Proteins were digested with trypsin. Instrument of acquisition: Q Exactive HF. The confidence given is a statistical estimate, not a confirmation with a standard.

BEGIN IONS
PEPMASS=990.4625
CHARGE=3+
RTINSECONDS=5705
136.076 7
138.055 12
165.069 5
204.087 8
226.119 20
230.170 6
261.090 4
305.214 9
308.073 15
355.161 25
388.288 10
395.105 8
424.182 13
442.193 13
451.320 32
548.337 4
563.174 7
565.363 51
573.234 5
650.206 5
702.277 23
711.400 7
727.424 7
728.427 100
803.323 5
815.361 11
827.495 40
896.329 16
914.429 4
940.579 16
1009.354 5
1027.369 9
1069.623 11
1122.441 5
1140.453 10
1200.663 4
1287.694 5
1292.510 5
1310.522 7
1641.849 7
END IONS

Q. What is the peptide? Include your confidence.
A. M(+15.99)C(+57.02)SWSLDMLSTPQESMELVYNK(+304.21)
How sure: 99%
Other contenders: none in contention

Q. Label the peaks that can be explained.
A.
y1 +K(+304.21) 451.320
y2 +N 565.363
y3 +Y 728.427
y4 +V 827.495
y5 +L 940.579
y6 +E 1069.623
y7 +M 1200.663
y8 +S 1287.694
y11 +PQE 1641.849
b2 +M(+15.99)C(+57.02) 308.073
b3 +S 395.105
b7 896.329
b8 +M 1027.369
b9 +L 1140.453
y2-NH3 548.337
y3-NH3 711.400
b4-H2O 563.174
b5-H2O 650.206
b8-H2O 1009.354
b9-H2O 1122.441
b11-H2O 1310.522
internal PQ 226.119
internal ME 261.090
internal PQE 355.161
internal PQES 442.193
internal PQESM 573.234
internal PQESME 702.277
imm(Y) 136.076
whole tag 305.214